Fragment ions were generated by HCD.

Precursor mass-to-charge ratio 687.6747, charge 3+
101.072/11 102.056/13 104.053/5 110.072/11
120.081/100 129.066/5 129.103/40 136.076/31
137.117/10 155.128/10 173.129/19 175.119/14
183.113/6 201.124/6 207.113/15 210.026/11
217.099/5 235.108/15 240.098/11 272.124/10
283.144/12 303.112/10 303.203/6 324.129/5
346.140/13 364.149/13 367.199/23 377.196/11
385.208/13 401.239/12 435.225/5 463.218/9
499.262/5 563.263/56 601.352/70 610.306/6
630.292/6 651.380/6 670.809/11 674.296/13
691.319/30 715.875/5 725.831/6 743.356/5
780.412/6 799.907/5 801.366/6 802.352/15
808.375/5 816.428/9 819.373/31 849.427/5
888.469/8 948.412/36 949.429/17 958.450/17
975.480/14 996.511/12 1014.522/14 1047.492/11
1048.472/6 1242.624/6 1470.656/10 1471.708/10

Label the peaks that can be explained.
mz,ion
175.119,y1
377.196,y3
563.263,y5
691.319,y6
819.373,y7
948.412,y8
1047.492,y9
799.907,y15^2+
849.427,y16^2+
235.108,b2
364.149,b3
463.218,b4
816.428,b8
1014.522,b10
1242.624,b12
674.296,y6-17
801.366,y7-18
802.352,y7-17
217.099,b2-18
346.140,b3-18
996.511,b10-18
499.262,b10-17^2+
207.113,a2
435.225,a4
129.066,internal AG
173.129,internal TV-28
183.113,internal TV-18
201.124,internal TV
101.072,immonium Q
102.056,immonium E
104.053,immonium M
120.081,immonium F

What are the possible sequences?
{"FSEVKPAGPTVEQQGEMAR": "99%"}